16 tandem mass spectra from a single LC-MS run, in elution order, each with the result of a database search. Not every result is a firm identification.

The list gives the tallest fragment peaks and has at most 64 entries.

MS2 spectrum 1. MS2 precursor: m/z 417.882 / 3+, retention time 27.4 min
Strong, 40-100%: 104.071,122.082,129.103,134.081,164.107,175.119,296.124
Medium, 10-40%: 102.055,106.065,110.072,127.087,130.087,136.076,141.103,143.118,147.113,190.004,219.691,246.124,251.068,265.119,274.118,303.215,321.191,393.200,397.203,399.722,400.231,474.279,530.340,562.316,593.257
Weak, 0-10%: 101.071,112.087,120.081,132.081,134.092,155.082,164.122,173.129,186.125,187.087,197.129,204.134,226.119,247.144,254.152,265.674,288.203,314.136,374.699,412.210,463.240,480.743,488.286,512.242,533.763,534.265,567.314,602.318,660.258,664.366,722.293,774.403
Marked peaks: y1 = 175.119 | y2 = 303.215 | y4 = 530.340 | y4²⁺ = 265.674 | y6 = 774.403 | y7²⁺ = 480.743 | b4 = 593.257 | b5 = 722.293 | y3-NH3 = 400.231 | y5-H2O²⁺ = 321.191 | prec-NH3³⁺ = 412.210 | immonium E = 102.055 | immonium R-NH3 = 112.087 | immonium Y = 136.076
Peptide call: KYE[+57.0215]DEINKR, tentative, 60% or KYED[+57.0215]EINKR, speculative, 10%

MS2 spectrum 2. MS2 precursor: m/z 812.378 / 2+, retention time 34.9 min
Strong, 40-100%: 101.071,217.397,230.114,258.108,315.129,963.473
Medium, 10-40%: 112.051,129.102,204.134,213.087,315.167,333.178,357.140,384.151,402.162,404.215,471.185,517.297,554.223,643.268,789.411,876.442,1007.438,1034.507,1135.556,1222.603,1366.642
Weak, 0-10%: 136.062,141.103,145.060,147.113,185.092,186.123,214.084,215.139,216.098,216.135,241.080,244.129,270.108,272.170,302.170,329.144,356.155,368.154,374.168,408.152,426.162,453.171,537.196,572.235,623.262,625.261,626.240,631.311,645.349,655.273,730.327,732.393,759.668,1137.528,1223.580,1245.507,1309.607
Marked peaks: y1 = 147.113 | y2 = 204.134 | y3 = 333.178 | y4 = 404.215 | y5 = 517.297 | y6 = 645.349 | y7 = 732.393 | y8 = 789.411 | y9 = 876.442 | y10 = 963.473 | y11 = 1034.507 | y12 = 1135.556 | y13 = 1222.603 | y15 = 1366.642 | b2 = 258.108 | b3 = 315.129 | b4 = 402.162 | y1-H2O = 129.102 | y2-H2O = 186.123 | y3-H2O = 315.167 | b4-H2O = 384.151 | b5-H2O = 471.185 | b6-H2O = 572.235 | b7-H2O = 643.268 | a1 = 101.071 | a2 = 230.114 | a4 = 374.168 | int GS = 145.060 | int SQ = 216.098
Peptide call: [+57.0215]-AEGSSTASSGSQLAEGK, tentative, 55% or AE[+57.0215]GSSTASSGSQLAEGK, speculative, 20%

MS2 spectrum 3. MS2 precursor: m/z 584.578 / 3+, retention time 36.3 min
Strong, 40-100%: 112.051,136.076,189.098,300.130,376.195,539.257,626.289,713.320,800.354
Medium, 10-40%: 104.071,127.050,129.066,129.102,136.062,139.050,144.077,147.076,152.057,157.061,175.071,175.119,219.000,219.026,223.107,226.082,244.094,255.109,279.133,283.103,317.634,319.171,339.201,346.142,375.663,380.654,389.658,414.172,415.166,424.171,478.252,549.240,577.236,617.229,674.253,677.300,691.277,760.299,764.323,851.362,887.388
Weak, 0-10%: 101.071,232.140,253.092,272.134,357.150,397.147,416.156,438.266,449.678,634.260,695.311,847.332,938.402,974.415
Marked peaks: y1 = 175.119 | y2 = 232.140 | y3 = 319.171 | y4 = 376.195 | y5 = 539.257 | y6 = 626.289 | y7 = 713.320 | y8 = 800.354 | y9 = 887.388 | y10 = 974.415 | b2 = 300.130 | b3 = 357.150 | b4 = 414.172 | b5 = 577.236 | b6 = 634.260 | b7 = 691.277 | y7-H2O = 695.311 | b2-NH3 = 283.103 | b4-NH3 = 397.147 | b6-NH3 = 617.229 | b7-NH3 = 674.253 | b8-H2O = 760.299 | b9-H2O = 847.332 | a1 = 144.077 | a2 = 272.134 | a5 = 549.240 | int SS-CO = 147.076 | int SS-H2O = 157.061 | int SS = 175.071 | immonium Q = 101.071 | immonium Y = 136.076
Peptide call: [+57.0215]-NQGGYGGSSSSSSYGSGR, tentative, 55%

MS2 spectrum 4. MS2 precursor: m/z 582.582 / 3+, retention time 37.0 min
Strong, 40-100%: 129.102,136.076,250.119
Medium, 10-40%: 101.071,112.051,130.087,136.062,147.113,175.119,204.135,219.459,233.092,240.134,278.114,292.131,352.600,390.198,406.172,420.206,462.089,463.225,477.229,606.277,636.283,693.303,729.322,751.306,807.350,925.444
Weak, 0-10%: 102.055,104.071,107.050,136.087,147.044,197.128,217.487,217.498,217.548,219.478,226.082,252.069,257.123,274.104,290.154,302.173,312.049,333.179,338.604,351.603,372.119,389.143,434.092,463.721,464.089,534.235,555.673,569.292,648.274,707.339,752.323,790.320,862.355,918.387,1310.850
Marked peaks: y1 = 147.113 | y2 = 333.179 | y3 = 390.198 | y4 = 477.229 | y5 = 606.277 | y6 = 693.303 | y7 = 807.350 | b2 = 278.114 | b3 = 406.172 | b4 = 534.235 | b5 = 648.274 | y1-H2O = 129.102 | y1-NH3 = 130.087 | y7-NH3 = 790.320 | y8-NH3 = 918.387 | b3-NH3 = 389.143 | a2 = 250.119 | int ESG = 274.104 | immonium Q = 101.071 | immonium E = 102.055 | immonium Y = 136.076
Peptide call: NYQQNYQNSESGE[+57.0215]K, fair, 70%

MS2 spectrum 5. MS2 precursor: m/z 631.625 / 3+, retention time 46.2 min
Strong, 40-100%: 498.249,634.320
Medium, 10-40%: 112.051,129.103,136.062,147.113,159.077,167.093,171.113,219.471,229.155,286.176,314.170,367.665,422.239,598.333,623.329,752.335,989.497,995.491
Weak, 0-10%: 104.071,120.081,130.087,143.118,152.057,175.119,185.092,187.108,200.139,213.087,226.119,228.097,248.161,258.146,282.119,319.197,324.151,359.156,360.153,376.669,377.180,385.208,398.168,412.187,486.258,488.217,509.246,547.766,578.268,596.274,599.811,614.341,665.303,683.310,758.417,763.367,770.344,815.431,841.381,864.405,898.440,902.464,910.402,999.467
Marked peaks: y1 = 147.113 | y3 = 422.239 | y5 = 634.320 | y6 = 763.367 | y7 = 864.405 | b2 = 282.119 | b4 = 509.246 | b5 = 596.274 | b6 = 683.310 | b7 = 770.344 | b8 = 841.381 | y1-H2O = 129.103 | y1-NH3 = 130.087 | y2-NH3 = 258.146 | b5-H2O = 578.268 | b6-H2O = 665.303 | b7-H2O = 752.335 | b7-H2O²⁺ = 376.669 | b8-H2O²⁺ = 412.187 | b9-H2O = 910.402 | a1 = 167.093 | int PDF = 360.153 | immonium F = 120.081
Peptide call: H[+57.0215]SLNSSSASTTEPDFQK, tentative, 55% or [+57.0215]-HSLNSSSASTTEPDFQK, speculative, 20%

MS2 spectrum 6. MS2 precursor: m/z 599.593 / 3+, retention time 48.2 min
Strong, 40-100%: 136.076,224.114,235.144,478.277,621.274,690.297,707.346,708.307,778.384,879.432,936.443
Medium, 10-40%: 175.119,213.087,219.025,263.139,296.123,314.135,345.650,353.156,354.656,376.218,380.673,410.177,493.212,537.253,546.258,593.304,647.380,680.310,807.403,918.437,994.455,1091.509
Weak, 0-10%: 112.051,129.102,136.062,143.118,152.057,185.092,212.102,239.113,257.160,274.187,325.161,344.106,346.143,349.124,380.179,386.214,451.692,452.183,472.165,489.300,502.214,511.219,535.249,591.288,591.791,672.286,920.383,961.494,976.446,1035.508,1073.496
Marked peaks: y1 = 175.119 | y4 = 493.212 | y12²⁺ = 535.249 | b3 = 344.106 | b5 = 472.165
Peptide call: [+42.0106]-ADDAGAAGGPGGPGGPGM[+15.9949]GNR, speculative, 25%

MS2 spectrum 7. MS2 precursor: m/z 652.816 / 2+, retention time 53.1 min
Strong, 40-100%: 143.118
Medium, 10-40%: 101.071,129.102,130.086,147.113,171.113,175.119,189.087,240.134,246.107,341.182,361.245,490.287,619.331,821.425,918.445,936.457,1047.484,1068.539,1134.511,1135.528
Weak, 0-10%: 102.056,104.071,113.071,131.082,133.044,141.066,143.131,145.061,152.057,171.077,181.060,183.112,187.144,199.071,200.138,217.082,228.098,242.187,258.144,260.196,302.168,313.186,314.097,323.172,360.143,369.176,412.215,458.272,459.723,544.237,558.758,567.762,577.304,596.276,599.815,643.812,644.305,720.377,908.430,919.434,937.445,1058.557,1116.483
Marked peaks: y1 = 147.113 | y2 = 260.196 | y3 = 361.245 | y4 = 490.287 | y5 = 619.331 | y6 = 720.377 | y7 = 821.425 | y8 = 918.445 | y8²⁺ = 459.723 | y9 = 1047.484 | y10 = 1134.511 | y10²⁺ = 567.762 | b2 = 171.113 | b3 = 258.144 | y1-H2O = 129.102 | y1-NH3 = 130.086 | y2-H2O = 242.187 | y10-H2O²⁺ = 558.758 | b3-H2O = 240.134 | b4-H2O = 369.176 | a2 = 143.118 | prec-H2O²⁺ = 643.812 | prec-NH3²⁺ = 644.305 | int D[-18.0106]T-CO = 171.077 | int D[-18.0106]T-H2O = 181.060 | int SE-CO = 189.087 | int D[-18.0106]T = 199.071 | int SE = 217.082 | int SED[-18.0106] = 314.097 | immonium E = 102.056
Peptide call: GLSED[-18.0106]TTEETLK, fair, 75% or GLSE[-18.0106]DTTEETLK, speculative, 10%

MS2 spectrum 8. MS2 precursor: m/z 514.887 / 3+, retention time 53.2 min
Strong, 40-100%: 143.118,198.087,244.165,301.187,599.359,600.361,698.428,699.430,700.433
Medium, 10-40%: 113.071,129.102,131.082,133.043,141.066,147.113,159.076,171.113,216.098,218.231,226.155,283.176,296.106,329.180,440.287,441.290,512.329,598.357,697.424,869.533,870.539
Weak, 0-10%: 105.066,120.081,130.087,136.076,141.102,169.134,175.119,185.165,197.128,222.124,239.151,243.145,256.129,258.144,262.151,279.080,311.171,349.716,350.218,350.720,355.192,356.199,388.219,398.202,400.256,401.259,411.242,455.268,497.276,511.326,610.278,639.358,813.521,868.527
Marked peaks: y1 = 147.113 | y5 = 639.358 | y10²⁺ = 610.278 | y1-H2O = 129.102 | y1-NH3 = 130.087 | y2-NH3 = 258.144 | a1 = 133.043 | a2 = 296.106 | immonium F = 120.081 | immonium Y = 136.076
Peptide call: C[+57.0215]YSC[+57.0215]GEFGH[+57.0215]IQK, speculative, 35%

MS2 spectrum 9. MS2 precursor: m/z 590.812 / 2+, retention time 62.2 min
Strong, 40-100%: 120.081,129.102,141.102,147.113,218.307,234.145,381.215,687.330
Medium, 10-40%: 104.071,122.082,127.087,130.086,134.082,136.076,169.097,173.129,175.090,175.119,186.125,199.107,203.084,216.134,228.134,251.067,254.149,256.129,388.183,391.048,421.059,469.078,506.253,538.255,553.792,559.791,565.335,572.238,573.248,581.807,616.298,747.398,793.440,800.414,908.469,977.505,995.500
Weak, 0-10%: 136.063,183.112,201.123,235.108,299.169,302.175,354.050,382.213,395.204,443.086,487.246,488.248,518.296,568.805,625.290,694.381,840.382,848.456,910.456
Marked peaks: y1 = 147.113 | y2 = 234.145 | y3 = 381.215 | y5 = 565.335 | y6 = 694.381 | y7 = 793.440 | y8 = 908.469 | y9 = 995.500 | b1 = 186.125 | b3 = 388.183 | b4 = 487.246 | b5 = 616.298 | b6 = 687.330 | b7 = 800.414 | y1-H2O = 129.102 | y1-NH3 = 130.086 | y2-H2O = 216.134 | y9-H2O = 977.505 | b2-NH3 = 256.129 | prec-H2O²⁺ = 581.807 | int FS = 235.108 | immonium F = 120.081
Peptide call: [+57.0215]-KSDVEAIFSK, fair, 80% or K[+57.0215]SDVEAIFSK, speculative, 10%

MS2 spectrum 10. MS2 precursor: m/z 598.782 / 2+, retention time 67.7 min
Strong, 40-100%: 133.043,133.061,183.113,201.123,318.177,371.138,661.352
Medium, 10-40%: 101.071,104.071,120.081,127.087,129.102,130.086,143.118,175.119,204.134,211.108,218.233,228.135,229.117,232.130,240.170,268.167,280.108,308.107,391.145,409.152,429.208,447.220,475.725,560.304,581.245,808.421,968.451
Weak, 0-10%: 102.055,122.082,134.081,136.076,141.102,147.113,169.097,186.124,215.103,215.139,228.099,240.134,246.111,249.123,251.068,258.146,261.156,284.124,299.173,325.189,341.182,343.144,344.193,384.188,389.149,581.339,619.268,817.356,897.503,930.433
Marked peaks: y1 = 147.113 | y2 = 261.156 | y3 = 447.220 | y4 = 560.304 | y5 = 661.352 | y6 = 808.421 | y7 = 968.451 | b2 = 229.117 | b3 = 389.149 | y1-H2O = 129.102 | y1-NH3 = 130.086 | y3-H2O = 429.208 | y7-H2O²⁺ = 475.725 | b2-H2O = 211.108 | b3-H2O = 371.138 | a1 = 102.055 | a2 = 201.123 | int C[+57.0215]FT-H2O = 391.145 | int C[+57.0215]FT = 409.152 | immonium F = 120.081 | immonium C(cam) = 133.043
Peptide call: EVC[+57.0215]FTIE[+57.0215]NK, fair, 65%

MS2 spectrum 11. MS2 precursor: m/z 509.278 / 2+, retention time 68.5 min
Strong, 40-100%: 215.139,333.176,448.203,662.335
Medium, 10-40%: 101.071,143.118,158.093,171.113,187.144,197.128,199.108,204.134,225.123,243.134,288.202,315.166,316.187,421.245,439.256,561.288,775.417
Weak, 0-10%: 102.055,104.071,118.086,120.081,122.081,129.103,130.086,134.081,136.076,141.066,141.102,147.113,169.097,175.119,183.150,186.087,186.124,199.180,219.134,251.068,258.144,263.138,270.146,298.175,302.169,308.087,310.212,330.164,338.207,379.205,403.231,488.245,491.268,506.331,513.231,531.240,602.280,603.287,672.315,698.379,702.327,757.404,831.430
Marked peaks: y1 = 147.113 | y2 = 333.176 | y3 = 448.203 | y4 = 561.288 | y5 = 662.335 | y6 = 775.417 | b2 = 243.134 | y1-H2O = 129.103 | y1-NH3 = 130.086 | y2-H2O = 315.166 | y6-H2O = 757.404 | y6-H2O²⁺ = 379.205 | b2-H2O = 225.123 | b3-H2O = 338.207 | b4-H2O = 439.256 | a1 = 102.055 | a2 = 215.139 | int TLD = 330.164
Peptide call: ELLTLDE[+57.0215]K, fair, 75%

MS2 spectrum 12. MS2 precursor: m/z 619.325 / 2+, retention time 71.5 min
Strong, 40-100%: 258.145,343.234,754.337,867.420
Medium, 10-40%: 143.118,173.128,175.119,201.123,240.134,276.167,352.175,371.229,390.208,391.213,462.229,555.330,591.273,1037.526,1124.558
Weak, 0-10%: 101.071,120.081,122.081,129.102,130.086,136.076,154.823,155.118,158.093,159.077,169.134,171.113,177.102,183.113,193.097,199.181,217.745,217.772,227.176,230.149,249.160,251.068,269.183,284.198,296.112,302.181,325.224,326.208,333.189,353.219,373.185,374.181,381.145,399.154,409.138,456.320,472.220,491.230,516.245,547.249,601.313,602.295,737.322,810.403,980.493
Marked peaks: y1 = 175.119 | y2 = 276.167 | y3 = 462.229 | y4 = 591.273 | y5 = 754.337 | y6 = 867.420 | y8 = 1037.526 | y9 = 1124.558 | b2 = 201.123 | b3 = 258.145 | b4 = 371.229 | y1-NH3 = 158.093 | b2-H2O = 183.113 | b3-H2O = 240.134 | b4-H2O = 353.219 | a2 = 173.128 | a3 = 230.149 | a4 = 343.234 | int GL-CO = 143.118 | int GL = 171.113 | int LI-CO = 199.181 | int LI = 227.176 | int GLI = 284.198 | immonium Y = 136.076
Peptide call: ISGLIYEE[+57.0215]TR, fair, 70%

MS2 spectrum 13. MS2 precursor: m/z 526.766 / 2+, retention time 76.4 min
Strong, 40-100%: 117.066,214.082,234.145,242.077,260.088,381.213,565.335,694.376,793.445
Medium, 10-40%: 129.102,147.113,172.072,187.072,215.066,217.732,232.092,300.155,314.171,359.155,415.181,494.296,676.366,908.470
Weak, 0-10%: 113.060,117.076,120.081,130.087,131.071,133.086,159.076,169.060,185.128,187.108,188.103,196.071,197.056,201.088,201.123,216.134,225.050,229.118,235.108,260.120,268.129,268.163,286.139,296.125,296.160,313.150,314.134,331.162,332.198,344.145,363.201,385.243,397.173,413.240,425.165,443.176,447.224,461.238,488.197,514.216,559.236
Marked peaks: y1 = 147.113 | y2 = 234.145 | y3 = 381.213 | y4 = 494.296 | y5 = 565.335 | y6 = 694.376 | y7 = 793.445 | y8 = 908.470 | b2 = 260.088 | b3 = 359.155 | b4 = 488.197 | b5 = 559.236 | y1-H2O = 129.102 | y1-NH3 = 130.087 | y2-H2O = 216.134 | y3-H2O = 363.201 | y6-H2O = 676.366 | b2-H2O = 242.077 | a1 = 117.066 | a2 = 232.092 | a3 = 331.162 | int AI = 185.128 | int EA = 201.088 | int VE-CO = 201.123 | int VE = 229.118 | int FS = 235.108 | int EAI-H2O = 296.160 | int VEA = 300.155 | int EAI = 314.171 | int AIF = 332.198 | int DVE = 344.145 | int VEAI = 413.240 | int DVEA = 415.181 | int EAIF = 461.238 | immonium F = 120.081
Peptide call: [+57.0215]-SDVEAIFSK, good, 90%
Elemental formula: C46H73N11O17
Calculated monoisotopic mass: 1051.5186 Da
Intensity explained: 74%

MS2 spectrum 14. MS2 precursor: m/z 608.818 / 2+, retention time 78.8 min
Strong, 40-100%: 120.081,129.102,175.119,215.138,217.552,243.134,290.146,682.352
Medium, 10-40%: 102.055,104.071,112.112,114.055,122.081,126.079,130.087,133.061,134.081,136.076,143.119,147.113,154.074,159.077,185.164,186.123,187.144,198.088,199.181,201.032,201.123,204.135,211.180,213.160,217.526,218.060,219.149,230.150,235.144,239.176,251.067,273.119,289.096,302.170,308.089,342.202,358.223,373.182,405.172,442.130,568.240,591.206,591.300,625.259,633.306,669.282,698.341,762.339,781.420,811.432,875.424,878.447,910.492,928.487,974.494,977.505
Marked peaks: y1 = 175.119 | y2 = 290.146 | y3 = 373.182 | y5 = 633.306 | y6 = 762.339 | y7 = 875.424 | y8 = 974.494 | b2 = 243.134 | b3 = 342.202 | y2-NH3 = 273.119 | y6-CH4SO = 698.341 | y7-CH4SO = 811.432 | y8-CH4SO = 910.492 | a2 = 215.138 | immonium E = 102.055
Peptide call: IEVIEIM[+15.9949]T[-18.0106]DR, good, 85% or IEVIEIM[+15.9949]TD[-18.0106]R, speculative, 5%
Elemental formula: C52H89N13O18S
Calculated monoisotopic mass: 1215.6169 Da
Intensity explained: 36%

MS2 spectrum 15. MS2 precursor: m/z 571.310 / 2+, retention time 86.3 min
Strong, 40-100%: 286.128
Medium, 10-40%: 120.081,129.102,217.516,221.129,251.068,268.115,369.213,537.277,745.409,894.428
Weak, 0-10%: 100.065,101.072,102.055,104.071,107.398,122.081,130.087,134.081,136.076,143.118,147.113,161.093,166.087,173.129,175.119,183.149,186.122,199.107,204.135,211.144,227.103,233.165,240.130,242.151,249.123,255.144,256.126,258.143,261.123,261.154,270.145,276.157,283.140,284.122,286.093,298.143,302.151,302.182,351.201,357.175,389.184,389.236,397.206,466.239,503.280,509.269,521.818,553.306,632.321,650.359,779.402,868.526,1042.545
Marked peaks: y1 = 147.113 | y2 = 276.157 | y3 = 389.236 | y4 = 503.280 | y5 = 632.321 | y6 = 745.409 | y9 = 1042.545 | b3 = 284.122 | b4 = 397.206 | y1-H2O = 129.102 | y1-NH3 = 130.087 | y2-H2O = 258.143 | a3 = 256.126 | a4 = 369.213 | immonium E = 102.055
Peptide call: VD[-18.0106]SLLENLEK, speculative, 30% or VDS[-18.0106]LLENLEK, speculative, 5%

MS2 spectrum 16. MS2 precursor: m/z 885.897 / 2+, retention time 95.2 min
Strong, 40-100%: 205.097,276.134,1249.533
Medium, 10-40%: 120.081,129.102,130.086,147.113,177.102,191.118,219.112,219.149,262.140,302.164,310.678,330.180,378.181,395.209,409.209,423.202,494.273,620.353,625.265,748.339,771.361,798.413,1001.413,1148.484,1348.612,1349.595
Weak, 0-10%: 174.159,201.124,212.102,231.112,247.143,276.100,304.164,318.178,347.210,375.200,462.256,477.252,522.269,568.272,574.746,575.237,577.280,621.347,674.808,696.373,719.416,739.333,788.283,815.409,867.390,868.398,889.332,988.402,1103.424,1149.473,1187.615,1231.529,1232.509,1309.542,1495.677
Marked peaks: y1 = 147.113 | y2 = 262.140 | y4 = 462.256 | y5 = 577.280 | y6 = 771.361 | y8 = 1001.413 | y9 = 1148.484 | y9²⁺ = 574.746 | y10 = 1249.533 | y10²⁺ = 625.265 | y11 = 1348.612 | y11²⁺ = 674.808 | y12 = 1495.677 | y12²⁺ = 748.339 | b2 = 205.097 | b3 = 276.134 | b4 = 423.202 | b5 = 522.269 | b11 = 1309.542 | y1-H2O = 129.102 | y1-NH3 = 130.086 | y10-H2O = 1231.529 | y10-NH3 = 1232.509 | y12-H2O²⁺ = 739.333 | b8-H2O = 867.390 | a2 = 177.102 | a4 = 395.209 | a5 = 494.273 | int FA-CO = 191.118 | int VT = 201.124 | int FA = 219.112 | int FV-CO = 219.149 | int FV = 247.143 | int AFV = 318.178 | immonium F = 120.081
Peptide call: GFAFVTFDDH[+57.0215]DTVDK, fair, 70%

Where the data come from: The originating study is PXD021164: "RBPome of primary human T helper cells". The sample material stems from Homo sapiens. Experimental condition: material: CD4+ T helper cells (TH0 culture); treatment: UV crosslinking; extract: oligo-dT RNA interactome capture eluate, RNase treated. The proteins underwent trypsin digestion. Mass spectrometer Q Exactive HF, fragmentation HCD.